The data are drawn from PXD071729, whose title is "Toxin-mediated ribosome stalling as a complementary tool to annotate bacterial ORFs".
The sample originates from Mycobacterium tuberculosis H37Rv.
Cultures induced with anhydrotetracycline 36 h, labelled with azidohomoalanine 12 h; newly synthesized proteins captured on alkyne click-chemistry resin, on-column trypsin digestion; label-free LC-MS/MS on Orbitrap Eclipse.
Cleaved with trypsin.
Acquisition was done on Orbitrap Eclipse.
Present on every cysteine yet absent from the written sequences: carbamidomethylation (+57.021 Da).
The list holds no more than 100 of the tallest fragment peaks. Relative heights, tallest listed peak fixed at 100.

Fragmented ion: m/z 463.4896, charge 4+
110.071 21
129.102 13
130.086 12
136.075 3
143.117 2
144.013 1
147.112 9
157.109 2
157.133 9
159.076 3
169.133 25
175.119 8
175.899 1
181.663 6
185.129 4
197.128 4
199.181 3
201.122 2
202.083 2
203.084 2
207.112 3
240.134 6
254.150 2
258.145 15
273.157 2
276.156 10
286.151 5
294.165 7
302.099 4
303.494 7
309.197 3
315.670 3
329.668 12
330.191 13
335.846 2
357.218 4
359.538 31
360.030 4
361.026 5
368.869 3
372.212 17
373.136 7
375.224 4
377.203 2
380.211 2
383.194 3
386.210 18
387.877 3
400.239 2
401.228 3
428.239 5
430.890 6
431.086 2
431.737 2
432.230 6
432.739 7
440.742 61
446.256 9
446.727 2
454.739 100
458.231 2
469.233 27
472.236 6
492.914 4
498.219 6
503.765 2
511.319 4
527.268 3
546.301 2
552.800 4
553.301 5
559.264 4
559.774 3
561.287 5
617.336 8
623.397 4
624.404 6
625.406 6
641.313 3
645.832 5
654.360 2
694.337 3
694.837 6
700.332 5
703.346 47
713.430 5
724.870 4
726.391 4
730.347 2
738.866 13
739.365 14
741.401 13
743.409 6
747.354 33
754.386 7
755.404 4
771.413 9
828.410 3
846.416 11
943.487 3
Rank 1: RREESLHPVGEDAVEK (firm)
PTMs: none
Elemental formula: C77H127N25O28
Error: +0.6 ppm
Matched intensity: 60%
Bonds covered: 13 of 15
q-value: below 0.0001
Protein match: Biotin-dependent acetyl-/propionyl-coenzyme A carboxylase beta5 subunit (accD5, P9WQH7)
Position in protein: 35-50
Neutral mass: 1849.929 Da
Peak identities: 147.112 [y(1)], 276.156 [y(2)], 375.224 [y(3)], 561.287 [y(5)], 747.354 [y(7)], 846.416 [y(8)], 472.236 [y(9)++], 157.109 [b(2)++], 286.151 [b(4)++], 329.668 [b(5)++], 771.413 [b(6)], 386.210 [b(6)++], 454.739 [b(7)++], 303.494 [b(7)+++], 335.846 [b(8)+++], 552.800 [b(9)++], 368.869 [b(9)+++], 387.877 [b(10)+++], 645.832 [b(11)++], 430.890 [b(11)+++], 703.346 [b(12)++], 469.233 [b(12)+++], 738.866 [b(13)++], 492.914 [b(13)+++], 129.102 [y(1)-H2O], 130.086 [y(1)-NH3], 258.145 [y(2)-H2O], 357.218 [y(3)-H2O], 828.410 [y(8)-H2O], 754.386 [b(6)-NH3], 377.203 [b(6)-H2O++], 694.337 [b(12)-H2O++], 694.837 [b(12)-NH3++], 730.347 [b(13)-NH3++], 169.133 [internal PV-CO], 197.128 [internal PV], 201.122 [internal SL], 254.150 [internal PVG], 302.099 [internal GED], 373.136 [internal GEDA], 383.194 [internal PVGE], 498.219 [internal PVGED], 110.071 [Imm-H], 553.301 [b(9)++ isotope], 739.365 [b(13)++ isotope]